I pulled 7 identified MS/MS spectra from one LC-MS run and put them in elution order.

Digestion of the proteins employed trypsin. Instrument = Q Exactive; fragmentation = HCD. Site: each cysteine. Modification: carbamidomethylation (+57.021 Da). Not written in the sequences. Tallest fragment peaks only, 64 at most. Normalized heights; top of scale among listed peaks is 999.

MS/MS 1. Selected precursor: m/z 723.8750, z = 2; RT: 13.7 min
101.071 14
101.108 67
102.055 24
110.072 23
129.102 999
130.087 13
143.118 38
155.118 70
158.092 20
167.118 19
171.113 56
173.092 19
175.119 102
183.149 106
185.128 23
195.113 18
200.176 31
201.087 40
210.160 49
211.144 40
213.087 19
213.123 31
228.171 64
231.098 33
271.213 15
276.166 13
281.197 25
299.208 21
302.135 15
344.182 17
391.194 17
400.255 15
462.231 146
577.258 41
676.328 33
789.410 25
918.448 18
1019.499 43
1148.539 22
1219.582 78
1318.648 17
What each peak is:
m/z 175.119: y1
m/z 391.194: y3
m/z 462.231: y4
m/z 577.258: y5
m/z 676.328: y6
m/z 789.410: y7
m/z 918.448: y8
m/z 1019.499: y9
m/z 1148.539: y10
m/z 1219.582: y11
m/z 1318.648: y12
m/z 228.171: b2
m/z 299.208: b3
m/z 158.092: y1-NH3
m/z 210.160: b2-H2O
m/z 211.144: b2-NH3
m/z 281.197: b3-H2O
m/z 101.108: a1
m/z 200.176: a2
m/z 271.213: a3
m/z 302.135: AET internal
m/z 344.182: TEL internal
m/z 102.055: immonium E
Plausible peptides:
1) KVAETELVDASER (0.99)
Modifications: none
Mass error: -0.5 ppm

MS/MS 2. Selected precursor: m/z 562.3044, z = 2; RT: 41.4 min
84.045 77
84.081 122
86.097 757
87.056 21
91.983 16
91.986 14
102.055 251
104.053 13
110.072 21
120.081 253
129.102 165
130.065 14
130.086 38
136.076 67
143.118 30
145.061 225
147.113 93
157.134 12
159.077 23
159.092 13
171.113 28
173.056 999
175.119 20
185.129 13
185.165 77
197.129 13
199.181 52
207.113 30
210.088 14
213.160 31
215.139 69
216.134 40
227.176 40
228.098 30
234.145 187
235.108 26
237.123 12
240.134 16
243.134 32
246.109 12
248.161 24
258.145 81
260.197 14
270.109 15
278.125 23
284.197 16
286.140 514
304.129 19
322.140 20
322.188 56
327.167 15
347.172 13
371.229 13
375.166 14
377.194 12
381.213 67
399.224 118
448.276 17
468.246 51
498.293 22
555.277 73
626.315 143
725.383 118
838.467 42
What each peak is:
m/z 147.113: y1
m/z 248.161: y2
m/z 468.246: y4
m/z 555.277: y5
m/z 725.383: y7
m/z 838.467: y8
m/z 171.113: b2
m/z 286.140: b3
m/z 399.224: b4
m/z 129.102: y1-H2O
m/z 130.086: y1-NH3
m/z 381.213: b4-H2O
m/z 143.118: a2
m/z 258.145: a3
m/z 371.229: a4
m/z 284.197: ILG internal
m/z 304.129: GYT-H2O internal
m/z 322.140: GYT internal
m/z 84.081: immonium K-NH3
m/z 86.097: immonium L/I
m/z 136.076: immonium Y
Plausible peptides:
1) AVDILGSGYTK (0.99)
Modifications: none
Mass error: +1.9 ppm

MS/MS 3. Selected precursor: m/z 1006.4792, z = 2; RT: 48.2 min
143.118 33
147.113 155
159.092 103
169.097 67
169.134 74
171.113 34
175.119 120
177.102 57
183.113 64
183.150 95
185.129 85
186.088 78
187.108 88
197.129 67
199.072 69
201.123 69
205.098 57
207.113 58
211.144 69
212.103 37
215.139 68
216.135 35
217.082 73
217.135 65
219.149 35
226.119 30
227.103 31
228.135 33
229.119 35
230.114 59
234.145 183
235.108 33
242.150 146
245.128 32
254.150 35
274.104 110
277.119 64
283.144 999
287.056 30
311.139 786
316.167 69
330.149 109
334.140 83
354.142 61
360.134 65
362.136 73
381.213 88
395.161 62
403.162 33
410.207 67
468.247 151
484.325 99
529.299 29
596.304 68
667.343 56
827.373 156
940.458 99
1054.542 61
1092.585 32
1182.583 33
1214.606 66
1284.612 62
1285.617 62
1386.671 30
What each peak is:
m/z 147.113: y1
m/z 234.145: y2
m/z 381.213: y3
m/z 468.247: y4
m/z 596.304: y5
m/z 667.343: y6
m/z 827.373: y7
m/z 940.458: y8
m/z 1182.583: y10
m/z 1386.671: y12
m/z 311.139: b2
m/z 410.207: b3
m/z 216.135: y2-H2O
m/z 283.144: a2
m/z 169.097: VS-H2O internal
m/z 177.102: GF-CO internal
m/z 187.108: VS internal
m/z 199.072: SE-H2O internal
m/z 205.098: GF internal
m/z 207.113: SF-CO internal
m/z 217.082: SE internal
m/z 235.108: SF internal
m/z 274.104: SEG internal
m/z 277.119: FE internal
m/z 334.140: EGF internal
m/z 360.134: CAQ internal
Plausible peptides:
1) YFVSEGFELLCAQSFSK (0.99)
Modifications: only the fixed ones
Mass error: +2.1 ppm

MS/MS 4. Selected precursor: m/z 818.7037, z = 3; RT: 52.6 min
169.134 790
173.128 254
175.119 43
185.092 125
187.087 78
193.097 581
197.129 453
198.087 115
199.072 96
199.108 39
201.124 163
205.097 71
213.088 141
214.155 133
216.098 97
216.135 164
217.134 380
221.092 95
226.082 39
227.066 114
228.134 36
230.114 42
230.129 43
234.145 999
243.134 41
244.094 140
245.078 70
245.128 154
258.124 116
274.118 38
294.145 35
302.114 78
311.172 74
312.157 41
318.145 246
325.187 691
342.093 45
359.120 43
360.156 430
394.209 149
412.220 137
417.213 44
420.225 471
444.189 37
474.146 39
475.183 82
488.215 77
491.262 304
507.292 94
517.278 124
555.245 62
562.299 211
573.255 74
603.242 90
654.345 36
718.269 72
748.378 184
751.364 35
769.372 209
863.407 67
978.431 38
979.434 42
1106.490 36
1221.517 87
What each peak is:
m/z 234.145: y2
m/z 420.225: y3
m/z 491.262: y4
m/z 562.299: y5
m/z 748.378: y6
m/z 863.407: y7
m/z 978.431: y8
m/z 1106.490: y9
m/z 1221.517: y10
m/z 221.092: b2
m/z 318.145: b3
m/z 417.213: b4
m/z 216.135: y2-H2O
m/z 193.097: a2
m/z 325.187: PVQ internal
m/z 359.120: DQD internal
m/z 360.156: DPF internal
m/z 412.220: PVQS internal
m/z 444.189: DWAA internal
m/z 474.146: DQDD internal
m/z 475.183: DPFD internal
m/z 488.215: PFDQ internal
m/z 603.242: PFDQD internal
m/z 654.345: PVQSIE internal
m/z 718.269: PFDQDD internal
m/z 979.434: y8 isotope
Plausible peptides:
1) GYPVQSIEDPFDQDDWAAWSK (0.99)
Modifications: none
Mass error: +3.3 ppm

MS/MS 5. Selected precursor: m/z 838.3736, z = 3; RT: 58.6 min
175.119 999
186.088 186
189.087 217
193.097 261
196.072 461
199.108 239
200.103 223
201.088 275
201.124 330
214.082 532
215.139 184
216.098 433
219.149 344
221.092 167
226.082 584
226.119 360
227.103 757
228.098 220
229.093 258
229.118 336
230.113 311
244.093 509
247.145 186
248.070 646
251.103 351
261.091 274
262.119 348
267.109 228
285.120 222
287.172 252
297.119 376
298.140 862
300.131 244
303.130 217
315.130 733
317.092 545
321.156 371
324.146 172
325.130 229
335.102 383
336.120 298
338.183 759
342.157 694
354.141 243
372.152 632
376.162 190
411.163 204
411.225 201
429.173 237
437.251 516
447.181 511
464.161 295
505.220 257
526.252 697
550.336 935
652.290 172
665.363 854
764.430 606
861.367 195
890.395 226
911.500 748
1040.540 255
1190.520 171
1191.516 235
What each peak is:
m/z 175.119: y1
m/z 338.183: y2
m/z 437.251: y3
m/z 550.336: y4
m/z 665.363: y5
m/z 764.430: y6
m/z 911.500: y7
m/z 1040.540: y8
m/z 248.070: b2
m/z 335.102: b3
m/z 321.156: y2-NH3
m/z 317.092: b3-H2O
m/z 464.161: b4-H2O
m/z 298.140: PEA internal
m/z 336.120: DYG internal
m/z 411.225: PEAL internal
m/z 526.252: PEALD internal
Plausible peptides:
1) SCSFPEALDYGDMEFVDIVYR (0.99)
Modifications: only the fixed ones
Mass error: +2.5 ppm

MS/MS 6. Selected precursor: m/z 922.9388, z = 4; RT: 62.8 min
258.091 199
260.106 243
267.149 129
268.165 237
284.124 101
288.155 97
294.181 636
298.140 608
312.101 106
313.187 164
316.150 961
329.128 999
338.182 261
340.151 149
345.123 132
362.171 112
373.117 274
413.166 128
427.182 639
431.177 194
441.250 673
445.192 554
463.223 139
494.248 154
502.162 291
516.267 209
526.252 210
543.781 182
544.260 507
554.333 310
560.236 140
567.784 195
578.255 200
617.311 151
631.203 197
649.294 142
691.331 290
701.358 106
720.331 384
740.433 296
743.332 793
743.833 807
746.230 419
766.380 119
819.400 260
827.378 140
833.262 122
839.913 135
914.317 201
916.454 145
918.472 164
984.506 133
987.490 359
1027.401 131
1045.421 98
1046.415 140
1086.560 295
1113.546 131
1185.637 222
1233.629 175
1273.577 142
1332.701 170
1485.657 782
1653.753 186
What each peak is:
m/z 294.181: y2
m/z 441.250: y3
m/z 554.333: y4
m/z 740.433: y6
m/z 984.506: y8
m/z 1113.546: y9
m/z 1273.577: y10
m/z 1485.657: y12
m/z 743.332: y12++
m/z 1653.753: y14
m/z 827.378: y14++
m/z 316.150: b3
m/z 445.192: b4
m/z 544.260: b5
m/z 691.331: b6
m/z 298.140: b3-H2O
m/z 427.182: b4-H2O
m/z 526.252: b5-H2O
m/z 288.155: a3
m/z 516.267: a5
m/z 258.091: CP internal
m/z 260.106: VC internal
m/z 268.165: PGI internal
m/z 284.124: APD internal
m/z 329.128: CPA internal
m/z 373.117: PDC internal
m/z 431.177: EDSV internal
m/z 502.162: PDCE internal
m/z 578.255: PDHLD internal
m/z 631.203: PDCEE internal
m/z 649.294: PDHLDA internal
m/z 746.230: PDCEED internal
m/z 743.833: y12++ isotope
Plausible peptides:
1) DISEVFPGIPDHLDAAVVCPAPDCEEDSVIFFK (0.90)
Modifications: only the fixed ones
Mass error: +4.0 ppm

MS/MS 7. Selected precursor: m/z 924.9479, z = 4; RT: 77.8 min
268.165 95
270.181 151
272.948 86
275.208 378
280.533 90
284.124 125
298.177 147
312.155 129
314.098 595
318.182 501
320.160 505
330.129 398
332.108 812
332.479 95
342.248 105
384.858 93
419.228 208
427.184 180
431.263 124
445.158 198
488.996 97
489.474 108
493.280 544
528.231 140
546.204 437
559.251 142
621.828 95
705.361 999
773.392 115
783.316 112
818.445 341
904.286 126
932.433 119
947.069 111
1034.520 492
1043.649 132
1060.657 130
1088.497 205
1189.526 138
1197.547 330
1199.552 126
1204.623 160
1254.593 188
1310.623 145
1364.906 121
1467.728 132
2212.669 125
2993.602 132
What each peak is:
m/z 275.208: y2
m/z 493.280: y4
m/z 705.361: y6
m/z 818.445: y7
m/z 1034.520: y9
m/z 1204.623: y11
m/z 932.433: y16++
m/z 1197.547: y21++
m/z 1310.623: y23++
m/z 330.129: b3
m/z 445.158: b4
m/z 546.204: b5
m/z 314.098: DDT-H2O internal
m/z 318.182: AFV internal
m/z 320.160: TAF internal
m/z 332.108: DDT internal
m/z 419.228: TAFV internal
m/z 431.263: AFVL internal
m/z 559.251: PDSMK internal
Plausible peptides:
1) DVDDTLTAFVLIAMQEAHTFCNGISELPDSMKK (0.90)
Modifications: only the fixed ones
Mass error: +2.8 ppm